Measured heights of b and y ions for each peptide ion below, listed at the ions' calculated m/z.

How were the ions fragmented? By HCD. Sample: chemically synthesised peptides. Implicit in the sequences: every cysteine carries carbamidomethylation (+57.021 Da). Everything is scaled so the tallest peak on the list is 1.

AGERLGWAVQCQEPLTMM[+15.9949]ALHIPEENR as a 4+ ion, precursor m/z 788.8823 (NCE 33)
129.066 0.05 b2; 175.119 0.08 y1; 258.108 0.09 b3; 289.162 0.13 y2; 379.196 0.01 y6(2+);
385.701 0.04 b7(2+); 414.210 0.07 b4; 418.204 0.05 y3; 421.219 0.14 b8(2+); 447.725 0.02 y7(2+);
470.754 0.05 b9(2+); 504.267 0.02 y8(2+); 527.294 0.05 b5; 534.783 0.06 b10(2+); 547.247 0.02 y4;
556.613 0.05 y14(3+); 584.315 0.08 b6; 613.303 0.03 y10(2+); 614.798 0.03 b11(2+); 644.300 1.00 y5;
678.824 0.06 y11(2+); 678.828 0.06 b12(2+); 729.347 0.15 y12(2+); 757.384 0.26 y6; 770.394 0.22 b7;
785.889 0.04 y13(2+); 834.416 0.58 y14(2+); 841.432 0.61 b8; 894.443 0.27 y7; 898.937 0.09 y15(2+);
898.941 0.09 b16(2+); 940.500 0.47 b9; 955.456 0.05 b25(3+); 962.966 0.03 y16(2+); 1007.527 0.10 y8;
1042.982 0.08 y17(2+); 1068.558 0.23 b10; 1078.564 0.09 y9; 1225.599 0.04 y10; 1228.589 0.04 b11;
1356.640 0.03 y11; 1356.648 0.03 b12; 1457.688 0.05 y12; 1485.690 0.06 b13

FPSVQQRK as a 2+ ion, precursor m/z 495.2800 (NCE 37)
147.113 0.13 y1; 245.128 0.10 b2; 280.169 0.02 y4(2+); 303.214 0.03 y2; 329.703 0.05 y5(2+);
332.160 0.05 b3; 373.219 0.15 y6(2+); 421.746 0.76 y7(2+); 431.229 0.04 b4; 431.272 0.07 y3;
559.331 0.33 y4; 658.399 0.29 y5; 745.432 1.00 y6; 842.484 0.26 y7

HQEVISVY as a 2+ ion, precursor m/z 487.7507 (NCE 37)
182.081 0.94 y1; 266.125 0.66 b2; 281.150 0.07 y2; 347.680 0.03 b6(2+); 395.167 0.65 b3;
494.236 1.00 b4; 607.320 0.21 b5; 694.352 0.17 b6; 793.420 0.01 b7

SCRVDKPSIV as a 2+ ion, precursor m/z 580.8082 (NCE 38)
118.086 0.07 y1; 231.170 0.09 y2; 248.070 0.10 b2; 373.684 0.04 b6(2+); 404.171 0.16 b3;
415.255 0.09 y4; 422.211 0.17 b7(2+); 465.727 0.13 b8(2+); 503.239 0.08 b4; 618.266 1.00 b5;
746.361 0.81 b6; 930.446 0.08 b8

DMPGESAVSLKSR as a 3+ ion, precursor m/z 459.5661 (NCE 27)
175.119 0.03 y1; 247.075 0.06 b2; 262.151 0.03 y2; 295.685 0.03 y5(2+); 390.246 0.05 y3;
424.253 0.05 y8(2+); 488.775 0.05 y9(2+); 503.330 0.03 y4; 517.285 0.25 y10(2+); 565.812 1.00 y11(2+);
590.362 0.14 y5; 689.430 0.08 y6; 760.468 0.04 y7; 847.500 0.07 y8; 976.542 0.03 y9;
1033.564 0.05 y10